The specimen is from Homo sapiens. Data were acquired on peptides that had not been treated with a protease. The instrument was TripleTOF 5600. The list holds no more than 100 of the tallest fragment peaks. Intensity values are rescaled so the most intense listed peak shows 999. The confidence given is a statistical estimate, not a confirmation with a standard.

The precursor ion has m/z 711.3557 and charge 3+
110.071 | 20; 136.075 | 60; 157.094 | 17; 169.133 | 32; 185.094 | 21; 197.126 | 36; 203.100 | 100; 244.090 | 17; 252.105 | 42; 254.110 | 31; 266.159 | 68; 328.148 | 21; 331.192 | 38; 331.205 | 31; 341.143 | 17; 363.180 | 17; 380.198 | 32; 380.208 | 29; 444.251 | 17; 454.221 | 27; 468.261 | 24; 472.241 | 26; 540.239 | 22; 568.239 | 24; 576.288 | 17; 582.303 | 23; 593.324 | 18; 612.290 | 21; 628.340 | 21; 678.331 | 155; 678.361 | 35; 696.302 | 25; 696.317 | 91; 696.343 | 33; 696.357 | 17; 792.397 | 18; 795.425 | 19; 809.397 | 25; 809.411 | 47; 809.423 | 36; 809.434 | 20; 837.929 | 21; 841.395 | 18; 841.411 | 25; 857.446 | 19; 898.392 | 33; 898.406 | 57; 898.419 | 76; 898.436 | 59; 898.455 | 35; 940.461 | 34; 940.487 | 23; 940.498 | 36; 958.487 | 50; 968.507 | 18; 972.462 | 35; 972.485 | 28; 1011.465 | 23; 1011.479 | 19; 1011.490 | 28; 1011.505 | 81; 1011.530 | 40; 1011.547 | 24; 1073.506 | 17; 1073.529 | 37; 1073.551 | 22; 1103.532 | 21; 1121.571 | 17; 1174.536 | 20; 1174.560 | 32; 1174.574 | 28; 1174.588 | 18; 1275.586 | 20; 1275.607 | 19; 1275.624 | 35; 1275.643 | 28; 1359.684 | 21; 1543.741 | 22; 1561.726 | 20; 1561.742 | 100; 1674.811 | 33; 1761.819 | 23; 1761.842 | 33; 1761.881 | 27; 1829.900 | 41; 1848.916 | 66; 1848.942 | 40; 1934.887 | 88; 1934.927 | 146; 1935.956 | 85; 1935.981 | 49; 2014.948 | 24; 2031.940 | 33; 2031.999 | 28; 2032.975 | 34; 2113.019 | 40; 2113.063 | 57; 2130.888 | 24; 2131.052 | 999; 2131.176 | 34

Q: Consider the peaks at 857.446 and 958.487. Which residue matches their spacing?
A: The distance between the peaks is 101.041, which fits the residue mass of threonine (T), 101.048.

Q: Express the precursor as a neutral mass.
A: In daltons, 2131.045, from (m/z − 1.00728) × 3.

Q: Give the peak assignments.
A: immonium H = 110.071, immonium Y = 136.075, y3-H2O 2+ = 157.094, a2 = 169.133, y2-H2O = 185.094, b2 = 197.126, y2 = 203.100, b3-H2O = 266.159, y3 = 331.192, internal NHK = 380.208, y4 = 468.261, internal PSSSL = 472.241, y5 = 582.303, b7 = 628.340, y19 3+ = 678.331, y7 = 795.425, y15 2+ = 837.929, b9 = 857.446, y8 = 898.419, b10-H2O = 940.461, b10 = 958.487, y9 = 1011.505, b11-H2O = 1103.532, b11 = 1121.571, y10 = 1174.574, y11 = 1275.607, y14-H2O = 1543.741, y14 = 1561.742, y15 = 1674.811, y16 = 1761.842, y17 = 1848.916, y18 = 1935.956, y19-H2O = 2014.948, y19 = 2032.975

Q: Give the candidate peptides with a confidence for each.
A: VPSSSLGTQTYICNVNHKPS, 98%